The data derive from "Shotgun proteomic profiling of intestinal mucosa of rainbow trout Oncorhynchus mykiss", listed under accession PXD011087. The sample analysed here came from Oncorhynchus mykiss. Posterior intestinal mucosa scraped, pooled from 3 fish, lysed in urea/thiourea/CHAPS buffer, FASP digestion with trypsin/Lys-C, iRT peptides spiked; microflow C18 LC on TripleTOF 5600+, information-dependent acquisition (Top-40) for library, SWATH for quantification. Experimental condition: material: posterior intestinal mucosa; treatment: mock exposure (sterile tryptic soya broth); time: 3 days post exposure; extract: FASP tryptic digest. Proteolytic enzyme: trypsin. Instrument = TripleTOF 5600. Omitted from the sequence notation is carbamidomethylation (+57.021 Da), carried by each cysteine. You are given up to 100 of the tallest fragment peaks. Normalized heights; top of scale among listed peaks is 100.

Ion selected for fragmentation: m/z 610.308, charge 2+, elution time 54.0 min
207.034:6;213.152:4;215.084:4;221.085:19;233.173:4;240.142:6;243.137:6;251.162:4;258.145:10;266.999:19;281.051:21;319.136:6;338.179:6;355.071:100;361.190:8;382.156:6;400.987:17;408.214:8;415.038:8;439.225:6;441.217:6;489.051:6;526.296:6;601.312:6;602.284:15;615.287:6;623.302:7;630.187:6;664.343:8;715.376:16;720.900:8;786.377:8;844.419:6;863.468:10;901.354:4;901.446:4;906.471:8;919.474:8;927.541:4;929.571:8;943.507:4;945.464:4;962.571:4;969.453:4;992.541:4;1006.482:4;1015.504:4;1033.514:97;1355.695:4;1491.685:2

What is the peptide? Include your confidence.
SVGGGFIYTYR
Certainty: high
Close rivals: none

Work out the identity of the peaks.
* 338.179 = y2
* 439.225 = y3
* 602.284 = y4
* 715.376 = y5
* 919.474 = y7
* 1033.514 = y9
* 844.419 = y6-H2O
* 901.446 = y7-H2O
* 1015.504 = y9-H2O
* 601.312 = precursor-H2O++
* 319.136 = internal GGGF

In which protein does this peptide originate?
Splicing factor 3B subunit 3 (sf3b3, A0A8C7VRW0), residues 919 to 929; the same sequence is also encoded elsewhere (other genes: 1).

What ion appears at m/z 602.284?
Assignment for m/z 602.284: y4, i.e. the last 4 residues (YTYR), charge 1+.

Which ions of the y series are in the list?
y2, y3, y4, y5, y7 and y9.

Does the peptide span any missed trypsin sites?
Zero.